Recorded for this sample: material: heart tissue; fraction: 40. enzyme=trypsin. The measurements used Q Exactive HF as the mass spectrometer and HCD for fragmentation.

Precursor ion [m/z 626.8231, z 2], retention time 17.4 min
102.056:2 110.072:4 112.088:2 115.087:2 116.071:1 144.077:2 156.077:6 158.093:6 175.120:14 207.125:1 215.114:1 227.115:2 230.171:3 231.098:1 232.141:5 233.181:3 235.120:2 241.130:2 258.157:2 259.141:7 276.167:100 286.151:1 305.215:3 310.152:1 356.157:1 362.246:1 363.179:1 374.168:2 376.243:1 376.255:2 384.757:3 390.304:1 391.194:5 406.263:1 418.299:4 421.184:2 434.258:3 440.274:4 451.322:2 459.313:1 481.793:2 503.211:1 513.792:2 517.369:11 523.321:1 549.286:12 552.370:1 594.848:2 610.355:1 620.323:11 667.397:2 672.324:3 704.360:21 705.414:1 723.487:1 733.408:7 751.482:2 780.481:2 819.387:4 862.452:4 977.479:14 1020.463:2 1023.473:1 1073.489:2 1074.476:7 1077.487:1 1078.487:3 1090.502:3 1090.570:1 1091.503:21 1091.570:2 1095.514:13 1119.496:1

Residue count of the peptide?
Its length is 8 residues.

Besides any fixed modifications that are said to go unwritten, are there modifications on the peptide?
Yes, it bears a TMTpro tag on the N-terminus.

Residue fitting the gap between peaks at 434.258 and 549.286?
The gap equals 115.028 and corresponds to aspartate (D), which has a residue mass of 115.027.

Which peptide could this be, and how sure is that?
* (+304.21)-EDALEDTR 99%

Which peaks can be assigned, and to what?
102.06 = Imm-E, 112.09 = Imm-R-NH3, 158.09 = y_1-NH3, 175.12 = y_1, 258.16 = y_2-H2O, 259.14 = y_2-NH3, 276.17 = y_2, 305.22 = cleaved tag, 374.17 = y_3-NH3, 391.19 = y_3, 406.26 = a_1, 434.26 = b_1, 503.21 = y_4-NH3, 549.29 = b_2, 620.32 = b_3, 704.36 = y_6, 705.41 = a_4, 733.41 = b_4, 819.39 = y_7, 862.45 = b_5, 977.48 = b_6

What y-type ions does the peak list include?
y1, y2, y3, y6 and y7.

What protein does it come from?
Clusterin (Clu, Q06890), residues 81 to 88.

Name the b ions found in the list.
b1, b2, b3, b4, b5 and b6.

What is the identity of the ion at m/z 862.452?
m/z 862.452 is identified as b_5, representing the first 5 residues (EDALE), charge 1+.